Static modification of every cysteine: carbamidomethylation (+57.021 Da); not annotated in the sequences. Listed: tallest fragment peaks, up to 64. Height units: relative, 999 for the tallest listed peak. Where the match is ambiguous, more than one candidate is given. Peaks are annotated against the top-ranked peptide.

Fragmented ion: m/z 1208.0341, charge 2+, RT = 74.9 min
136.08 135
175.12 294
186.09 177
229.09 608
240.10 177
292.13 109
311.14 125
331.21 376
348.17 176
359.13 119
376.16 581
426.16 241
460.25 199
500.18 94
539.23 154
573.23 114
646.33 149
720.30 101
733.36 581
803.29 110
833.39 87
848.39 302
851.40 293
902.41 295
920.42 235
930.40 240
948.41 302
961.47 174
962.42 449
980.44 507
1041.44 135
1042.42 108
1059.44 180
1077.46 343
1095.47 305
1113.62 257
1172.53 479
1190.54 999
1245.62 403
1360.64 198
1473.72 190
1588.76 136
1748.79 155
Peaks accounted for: 175.12 is y1 | 331.21 is y3 | 460.25 is y4 | 646.33 is y5 | 733.36 is y6 | 848.39 is y7 | 961.47 is y8 | 1245.62 is y11 | 1360.64 is y12 | 1473.72 is y13 | 1588.76 is y14 | 1748.79 is y15 | 229.09 is b2 | 376.16 is b3 | 539.23 is b4 | 359.13 is b3-NH3 | 348.17 is a3 | 292.13 is internal YQ | 311.14 is internal FY | 136.08 is Imm-Y
Shortlist:
1. [+43.0058]-GQFYQCDLDGNLLDSWEGVR [99%]
PTMs: carbamylation on the N-terminus
Calculated monoisotopic mass: 2414.0597 Da
Precursor mass error: -2.5 ppm
Explained intensity: 45%
Protein: WD repeat-containing protein 26 (WDR26, Q9H7D7)
Protein positions: 468-487
Species: Homo sapiens
Neutral mass: 2414.054 Da

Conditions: The analysed material came from Homo sapiens. Experimental condition: clinical group: histologically normal; time: adult; material: CD4+ T cells; extract: basic reversed-phase peptide fractionation; method: basic reversed-phase fractionation, LTQ Orbitrap Elite; fraction: 07. Protein digestion was performed with trypsin. Spectra were acquired by HCD fragmentation.